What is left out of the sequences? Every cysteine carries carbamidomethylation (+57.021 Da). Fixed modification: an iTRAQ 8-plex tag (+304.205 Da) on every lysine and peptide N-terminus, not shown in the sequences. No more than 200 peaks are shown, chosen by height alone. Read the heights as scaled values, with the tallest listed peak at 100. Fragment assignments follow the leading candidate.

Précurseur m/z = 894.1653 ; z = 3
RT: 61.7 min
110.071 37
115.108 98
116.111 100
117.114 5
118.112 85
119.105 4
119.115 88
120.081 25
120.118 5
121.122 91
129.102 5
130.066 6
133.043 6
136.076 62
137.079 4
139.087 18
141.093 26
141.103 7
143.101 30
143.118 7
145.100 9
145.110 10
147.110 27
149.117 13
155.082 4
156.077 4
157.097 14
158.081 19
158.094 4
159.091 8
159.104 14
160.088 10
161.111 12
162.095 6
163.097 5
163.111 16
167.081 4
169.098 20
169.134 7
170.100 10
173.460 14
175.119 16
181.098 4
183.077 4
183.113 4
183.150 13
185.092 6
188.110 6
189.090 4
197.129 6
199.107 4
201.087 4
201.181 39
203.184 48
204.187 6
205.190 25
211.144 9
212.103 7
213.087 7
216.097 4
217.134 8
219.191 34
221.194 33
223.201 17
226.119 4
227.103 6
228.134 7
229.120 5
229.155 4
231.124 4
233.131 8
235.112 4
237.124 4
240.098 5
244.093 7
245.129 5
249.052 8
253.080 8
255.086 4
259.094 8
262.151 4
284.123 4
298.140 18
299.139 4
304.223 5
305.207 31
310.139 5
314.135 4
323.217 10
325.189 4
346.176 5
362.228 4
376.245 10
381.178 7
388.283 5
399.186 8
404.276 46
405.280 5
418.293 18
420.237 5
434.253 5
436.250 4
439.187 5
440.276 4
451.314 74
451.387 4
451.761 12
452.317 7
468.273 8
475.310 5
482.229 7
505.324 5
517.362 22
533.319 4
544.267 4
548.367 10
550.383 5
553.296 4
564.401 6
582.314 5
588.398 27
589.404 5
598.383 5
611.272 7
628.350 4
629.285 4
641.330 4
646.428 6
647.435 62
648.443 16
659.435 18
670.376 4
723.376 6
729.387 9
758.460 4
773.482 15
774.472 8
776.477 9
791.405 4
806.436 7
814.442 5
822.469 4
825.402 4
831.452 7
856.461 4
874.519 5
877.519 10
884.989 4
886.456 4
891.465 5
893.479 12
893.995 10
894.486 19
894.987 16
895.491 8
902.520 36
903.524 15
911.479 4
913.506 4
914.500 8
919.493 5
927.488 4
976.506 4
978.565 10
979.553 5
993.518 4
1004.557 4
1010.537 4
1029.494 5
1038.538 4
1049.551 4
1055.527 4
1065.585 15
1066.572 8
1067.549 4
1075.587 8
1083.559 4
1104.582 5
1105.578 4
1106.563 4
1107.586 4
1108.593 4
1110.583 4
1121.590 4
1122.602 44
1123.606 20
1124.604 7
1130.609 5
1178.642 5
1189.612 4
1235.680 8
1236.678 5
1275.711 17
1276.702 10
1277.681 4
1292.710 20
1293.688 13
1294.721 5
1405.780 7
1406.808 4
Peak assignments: 451.314 -> y1 | 550.383 -> y2 | 647.435 -> y3 | 776.477 -> y4 | 877.519 -> y5 | 978.565 -> y6 | 1178.642 -> y8 | 1275.711 -> y9 | 404.276 -> b1 | 517.362 -> b2 | 588.398 -> b3 | 659.435 -> b4 | 773.482 -> b5 | 902.520 -> b6 | 1065.585 -> b7 | 1122.602 -> b8 | 1235.680 -> b9 | 1292.710 -> b10 | 1405.780 -> b11 | 758.460 -> y4-H2O | 1038.538 -> y17-NH3²⁺ | 1130.609 -> y19-NH3²⁺ | 1104.582 -> b8-H2O | 874.519 -> a6 | 228.134 -> int(GIG) | 298.140 -> int(PAE) | 399.186 -> int(PAET) | 136.076 -> imm Y | 115.108 -> tag reporter | 116.111 -> tag reporter | 117.114 -> tag reporter | 118.112 -> tag reporter | 119.105 -> tag reporter | 119.115 -> tag reporter | 120.118 -> tag reporter | 121.122 -> tag reporter | 137.079 -> imm Y+i | 405.280 -> b1+i | 452.317 -> y1+i | 589.404 -> b3+i | 648.443 -> y3+i | 903.524 -> b6+i | 1105.578 -> b8-H2O+i | 1123.606 -> b8+i | 1124.604 -> b8+2i | 1236.678 -> b9+i
Proposed peptides: {"VLAANEYGIGLPAETTEPVK": "99%"}
Modified residues: only the fixed ones; Elemental formula: C107[13C]14H198N28[15N]2O37; Matched intensity: 46%; Bond coverage: 18 of 19; Precursor neutral mass: 2679.474 Da; Order not shown by the fragments: A13-E14

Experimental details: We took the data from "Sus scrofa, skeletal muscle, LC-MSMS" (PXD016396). The sample is from Sus scrofa domesticus. The sample: run type: fraction series; strain: Duroc x Landrace x Large White crossbred; material: longissimus dorsi skeletal muscle; multiplexed diets: control (1.31% lysine), lysine deficiency (0.83% lysine), lysine rescue, pooled reference; fraction: 14. Protease: trypsin. Mass spectrometer Orbitrap Fusion, fragmentation HCD.